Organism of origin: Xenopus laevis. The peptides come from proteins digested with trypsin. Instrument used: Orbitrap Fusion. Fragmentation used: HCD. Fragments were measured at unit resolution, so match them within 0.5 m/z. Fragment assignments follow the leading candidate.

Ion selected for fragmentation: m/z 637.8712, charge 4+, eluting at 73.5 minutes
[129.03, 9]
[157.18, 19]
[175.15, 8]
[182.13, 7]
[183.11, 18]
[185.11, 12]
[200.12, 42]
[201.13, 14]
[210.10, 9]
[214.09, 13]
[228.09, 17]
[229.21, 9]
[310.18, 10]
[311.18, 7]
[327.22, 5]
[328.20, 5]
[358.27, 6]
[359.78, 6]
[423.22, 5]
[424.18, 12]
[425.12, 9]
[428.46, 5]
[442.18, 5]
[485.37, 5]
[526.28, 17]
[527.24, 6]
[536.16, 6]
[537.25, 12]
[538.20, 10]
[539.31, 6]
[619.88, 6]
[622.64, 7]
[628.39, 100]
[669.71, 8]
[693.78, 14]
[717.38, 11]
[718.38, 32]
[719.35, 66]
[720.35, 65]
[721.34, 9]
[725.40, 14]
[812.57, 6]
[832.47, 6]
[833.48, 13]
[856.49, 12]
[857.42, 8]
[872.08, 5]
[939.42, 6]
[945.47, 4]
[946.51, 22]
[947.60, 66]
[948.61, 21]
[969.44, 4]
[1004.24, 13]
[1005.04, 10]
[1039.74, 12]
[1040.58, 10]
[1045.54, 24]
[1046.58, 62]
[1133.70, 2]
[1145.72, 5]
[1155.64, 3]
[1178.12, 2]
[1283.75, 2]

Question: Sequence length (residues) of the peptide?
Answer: It contains 25 residues.

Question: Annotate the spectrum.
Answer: y1-H2O at 129.03; a2 at 157.18; b2 at 185.11; y4 at 358.27; y6 at 526.28; y6 13C at 527.24; y20^3 at 693.78; y21^3 at 717.38; y8 at 725.40; y24^3 at 812.57; y9 at 856.49; y9 13C at 857.42; y18^2 at 947.60; y10 at 969.44; y19^2 at 1004.24; y20^2 at 1039.74

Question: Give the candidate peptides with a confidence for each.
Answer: LATNAAITVLRVDQIIMAKPAGGPK, very strong, 99%

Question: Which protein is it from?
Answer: T-complex protein 1 subunit theta (Q4QR49), residues 510 to 534; the same sequence is also encoded elsewhere (other genes: 3).

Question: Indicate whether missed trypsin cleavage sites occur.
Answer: Total missed: 1 (after R11).

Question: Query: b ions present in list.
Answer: b2.

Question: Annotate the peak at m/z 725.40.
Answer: Ion: y8. m/z: 725.40. Corresponds to the last 8 residues (AKPAGGPK), charge 1+.